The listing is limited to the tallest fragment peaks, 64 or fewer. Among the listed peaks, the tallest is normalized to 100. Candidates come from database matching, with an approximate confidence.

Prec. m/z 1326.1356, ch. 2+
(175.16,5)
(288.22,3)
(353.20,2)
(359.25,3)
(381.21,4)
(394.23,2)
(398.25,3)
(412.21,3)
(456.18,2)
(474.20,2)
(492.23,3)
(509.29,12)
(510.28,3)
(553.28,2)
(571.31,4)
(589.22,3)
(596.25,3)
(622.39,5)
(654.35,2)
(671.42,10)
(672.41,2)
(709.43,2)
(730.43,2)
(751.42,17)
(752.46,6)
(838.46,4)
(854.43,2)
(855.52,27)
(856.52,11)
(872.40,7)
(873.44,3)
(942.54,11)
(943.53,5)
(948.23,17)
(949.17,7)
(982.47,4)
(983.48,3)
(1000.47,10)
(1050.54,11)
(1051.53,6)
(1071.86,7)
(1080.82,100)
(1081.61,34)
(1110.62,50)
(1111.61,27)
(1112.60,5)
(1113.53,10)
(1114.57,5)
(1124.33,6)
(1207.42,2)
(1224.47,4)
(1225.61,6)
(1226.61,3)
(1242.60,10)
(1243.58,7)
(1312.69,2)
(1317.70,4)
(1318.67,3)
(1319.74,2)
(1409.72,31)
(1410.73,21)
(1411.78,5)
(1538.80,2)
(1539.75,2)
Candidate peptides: {"STTDSPPWQLEPSDPASPSPSQALR": "99%"}
PTMs: none
Calculated mass: 2650.2511 Da
Explained intensity: 69%
Cleavages seen: 15 of 24
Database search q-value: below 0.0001
Measured neutral mass: 2650.257 Da
Order taken from the database: S1-D4, P7-W8, S13-D14, P15-A16, P18-S19, P20-Q22
Matched peaks:
175.16  y1
288.22  y2
359.25  y3
474.20  b5-H2O
492.23  b5
571.31  b6-H2O
589.22  b6
654.35  y6-NH3
671.42  y6
672.41  y6 M+1
838.46  y8-NH3
854.43  b8-H2O
855.52  y8
856.52  y8 M+1
872.40  b8
873.44  b8 M+1
942.54  y9
943.53  y9 M+1
982.47  b9-H2O
1000.47  b9
1080.82  y20(2+)
1110.62  y11
1111.61  y11 M+1
1113.53  b10
1114.57  b10 M+1
1124.33  y21(2+)
1224.47  b11-H2O
1242.60  b11
1243.58  b11 M+1
1312.69  y13
1409.72  y14
1410.73  y14 M+1
1538.80  y15
1539.75  y15 M+1

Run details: Sample source (organism): Mus musculus. Conditions of this sample: strain: TX1072 female embryonic stem cell line or derived clone; material: embryonic stem cell nuclear extract; extract: anti-FLAG immunoprecipitation, on-bead digest. Protease: trypsin. The spectra come from Orbitrap Fusion, and fragmentation was by HCD. Fragment tolerance: 0.5 m/z.